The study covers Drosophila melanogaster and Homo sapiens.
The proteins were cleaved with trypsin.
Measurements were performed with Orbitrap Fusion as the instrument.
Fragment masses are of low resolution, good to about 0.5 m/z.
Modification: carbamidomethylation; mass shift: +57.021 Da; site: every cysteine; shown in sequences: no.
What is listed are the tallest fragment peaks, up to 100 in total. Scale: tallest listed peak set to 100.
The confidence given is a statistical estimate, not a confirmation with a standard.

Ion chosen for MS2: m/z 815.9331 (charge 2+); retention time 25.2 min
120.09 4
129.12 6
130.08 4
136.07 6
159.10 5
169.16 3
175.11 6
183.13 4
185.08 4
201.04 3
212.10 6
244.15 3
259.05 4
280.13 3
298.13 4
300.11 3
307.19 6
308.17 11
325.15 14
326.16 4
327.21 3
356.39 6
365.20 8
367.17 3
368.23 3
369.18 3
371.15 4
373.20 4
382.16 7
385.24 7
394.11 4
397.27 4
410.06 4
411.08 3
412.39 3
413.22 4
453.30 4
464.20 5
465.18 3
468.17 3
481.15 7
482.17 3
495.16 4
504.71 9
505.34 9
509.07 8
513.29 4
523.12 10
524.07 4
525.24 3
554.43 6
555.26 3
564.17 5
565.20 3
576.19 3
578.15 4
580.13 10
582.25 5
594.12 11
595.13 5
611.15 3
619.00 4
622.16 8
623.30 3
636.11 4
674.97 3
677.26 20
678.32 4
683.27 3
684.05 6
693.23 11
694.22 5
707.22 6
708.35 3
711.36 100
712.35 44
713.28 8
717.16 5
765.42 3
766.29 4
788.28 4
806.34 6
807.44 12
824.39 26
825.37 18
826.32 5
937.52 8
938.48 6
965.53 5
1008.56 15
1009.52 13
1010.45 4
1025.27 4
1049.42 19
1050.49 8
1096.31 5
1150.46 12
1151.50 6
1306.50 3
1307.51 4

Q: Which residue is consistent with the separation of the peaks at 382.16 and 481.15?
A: The residue mass of valine (V) is 99.07, which matches the gap of 98.99.

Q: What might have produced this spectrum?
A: NPIGVTPFQPTGGAFK
Confidence in the match: 0.98

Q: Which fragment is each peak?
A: [(677.26, "y(7)"), (1049.42, "y(10)"), (325.15, "b(3)"), (1150.46, "y(11)"), (308.17, "b(3)-NH3"), (580.13, "y(6)"), (365.20, "y(3)"), (1050.49, "y(10) 13C"), (382.16, "b(4)"), (481.15, "b(5)"), (1151.50, "y(11) 13C"), (212.10, "b(2)"), (464.20, "b(5)-NH3"), (564.17, "b(6)-H2O"), (582.25, "b(6)"), (678.32, "y(7) 13C"), (120.09, "imm F"), (788.28, "y(8)-NH3"), (1306.50, "y(13)")]

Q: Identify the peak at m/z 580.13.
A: mz=580.13; ion=y(6); description=the last 6 residues (TGGAFK), charge 1+

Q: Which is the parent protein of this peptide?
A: Putative transcription factor capicua (cic, Q9U1H0, Drosophila melanogaster), residues 776 to 791; number of other genes with the same peptide: 1.